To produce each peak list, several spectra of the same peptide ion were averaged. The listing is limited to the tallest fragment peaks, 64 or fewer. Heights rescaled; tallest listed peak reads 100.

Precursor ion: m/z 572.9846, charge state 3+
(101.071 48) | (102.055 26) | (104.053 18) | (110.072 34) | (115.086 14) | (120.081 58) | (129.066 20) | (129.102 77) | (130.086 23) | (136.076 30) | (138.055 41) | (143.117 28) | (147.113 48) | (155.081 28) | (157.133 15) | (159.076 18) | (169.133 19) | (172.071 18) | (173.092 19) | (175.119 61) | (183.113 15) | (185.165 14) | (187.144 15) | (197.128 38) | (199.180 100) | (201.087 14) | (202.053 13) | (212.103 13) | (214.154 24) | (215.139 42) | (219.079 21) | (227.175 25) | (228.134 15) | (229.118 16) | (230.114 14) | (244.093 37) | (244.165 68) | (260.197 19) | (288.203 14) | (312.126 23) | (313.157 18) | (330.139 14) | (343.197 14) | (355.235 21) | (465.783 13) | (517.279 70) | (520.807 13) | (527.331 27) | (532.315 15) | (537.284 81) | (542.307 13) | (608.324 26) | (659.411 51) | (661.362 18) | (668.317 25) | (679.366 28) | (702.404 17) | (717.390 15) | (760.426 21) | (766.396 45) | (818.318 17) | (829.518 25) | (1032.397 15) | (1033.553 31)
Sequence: LLQISEPGLSAAPHQR
Chance of being right: 99%
Modified residues: none; Intensity explained: 35%; Protein: Chaperone protein HscA (hscA, P0A6Z1); Position in protein: 3-18; Protein's organism: Escherichia coli; Residues the ladder does not order: I4-E6, P7-L9, P13-Q15
Fragment ions: [(101.07, "immonium Q"), (102.06, "immonium E"), (110.07, "immonium H"), (175.12, "y1"), (199.18, "a2"), (212.10, "int(SAA-H2O)"), (227.18, "b2"), (230.11, "int(SAA)"), (343.20, "int(LSAA)"), (355.24, "b3"), (517.28, "y10^2"), (537.28, "y4"), (608.32, "y5"), (679.37, "y6"), (766.40, "y7"), (1033.55, "y10")]

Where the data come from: This sample is of Escherichia coli origin. MS/MS fragmentation: HCD.